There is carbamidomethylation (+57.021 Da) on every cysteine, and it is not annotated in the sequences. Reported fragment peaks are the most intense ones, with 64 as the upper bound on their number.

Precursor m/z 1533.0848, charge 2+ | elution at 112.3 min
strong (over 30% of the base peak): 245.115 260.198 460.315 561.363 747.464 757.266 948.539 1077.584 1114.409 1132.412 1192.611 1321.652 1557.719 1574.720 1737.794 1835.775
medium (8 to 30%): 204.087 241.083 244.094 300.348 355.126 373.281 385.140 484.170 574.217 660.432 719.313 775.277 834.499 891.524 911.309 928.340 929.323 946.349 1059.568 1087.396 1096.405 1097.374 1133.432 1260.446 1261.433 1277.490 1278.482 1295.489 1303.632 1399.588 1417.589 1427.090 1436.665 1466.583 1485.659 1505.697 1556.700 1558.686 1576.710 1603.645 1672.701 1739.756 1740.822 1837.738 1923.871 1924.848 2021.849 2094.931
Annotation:
y10 948.539
y5 561.363
b10-H2O 1114.409
y4 460.315
y2 260.198
y11 1077.584
y17-H3PO4 1835.775
y12 1192.611
b7-H2O 757.266
y7 747.464
y13 1321.652
y3 373.281
y16-H3PO4 1672.701
y9 891.524
y6 660.432
y18-H3PO4 2021.849
y8 834.499
b3-H2O 355.126
b2 244.094
b9-NH3 929.323
b9 946.349
y15-H3PO4 1505.697
b4-H2O 484.170
b11 1295.489
b9-H2O 928.340
y13-H2O 1303.632
y11-H2O 1059.568
b7 775.277
Top hit: ENEEGDTGNWYS[+79.9663]S[+79.9663]DEDEGGSSVTSILK - very strong, 99%
Molecular formula: C119H179N31O60P2; Monoisotopic mass: 3064.1384 Da; Intensity explained: 55%; Bonds covered: 16 of 26; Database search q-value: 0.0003; Protein match: Zinc finger CCCH domain-containing protein 4 (ZC3H4, Q9UPT8); Location: 796-822; Neutral mass: 3064.155 Da

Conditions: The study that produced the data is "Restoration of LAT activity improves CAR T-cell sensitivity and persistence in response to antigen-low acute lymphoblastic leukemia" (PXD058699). The sample is from Homo sapiens. Sample details: strain: Jurkat (CD22BBz CAR clone) co-incubated with NALM6; material: cells; time: 15 min co-incubation; extract: phosphopeptides (TiO2 and Fe-NTA enrichment); fraction: high pH fraction 11. Digestion of the proteins employed trypsin. MS2 spectra: HCD, acquired on Q Exactive HF-X.